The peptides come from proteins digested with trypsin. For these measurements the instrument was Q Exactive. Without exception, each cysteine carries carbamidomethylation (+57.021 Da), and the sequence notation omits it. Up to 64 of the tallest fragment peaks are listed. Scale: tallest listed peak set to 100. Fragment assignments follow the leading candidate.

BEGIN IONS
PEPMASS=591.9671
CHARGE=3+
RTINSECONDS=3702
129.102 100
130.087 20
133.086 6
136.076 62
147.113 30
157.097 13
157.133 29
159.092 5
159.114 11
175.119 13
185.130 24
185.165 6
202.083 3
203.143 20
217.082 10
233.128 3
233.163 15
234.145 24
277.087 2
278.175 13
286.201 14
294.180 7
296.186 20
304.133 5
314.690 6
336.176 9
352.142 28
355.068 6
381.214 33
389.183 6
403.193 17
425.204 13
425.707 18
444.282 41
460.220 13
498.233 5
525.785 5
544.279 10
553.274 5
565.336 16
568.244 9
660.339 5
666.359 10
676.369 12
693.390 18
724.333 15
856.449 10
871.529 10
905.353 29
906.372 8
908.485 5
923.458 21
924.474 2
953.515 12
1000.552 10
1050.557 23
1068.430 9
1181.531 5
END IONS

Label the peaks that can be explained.
129.102 is a2; 130.087 is y1-17; 136.076 is Y immonium; 147.113 is y1; 157.097 is b2; 157.133 is internal AI-28; 185.130 is internal AI; 234.145 is y2; 277.087 is internal M(+15.99)E; 304.133 is b3; 381.214 is y3; 389.183 is internal PYQ; 460.220 is internal PYQA; 525.785 is y9(2+); 565.336 is y5; 568.244 is internal M(+15.99)EKY; 660.339 is b6-64; 676.369 is y6-17; 693.390 is y6; 724.333 is b6; 856.449 is y7; 953.515 is y8; 1050.557 is y9

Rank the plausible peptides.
{"GVM(+15.99)EKYPPYQAIFSK": "99%"}

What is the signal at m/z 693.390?
The peak at m/z 693.390 is assigned to y6, which represents the last 6 residues (QAIFSK), charge 1+.

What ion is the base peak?
Ion a2 is the peak at m/z 129.102: the first 2 residues (GV), charge 1+, minus CO.

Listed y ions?
y1, y2, y3, y5, y6, y7, y8 and y9.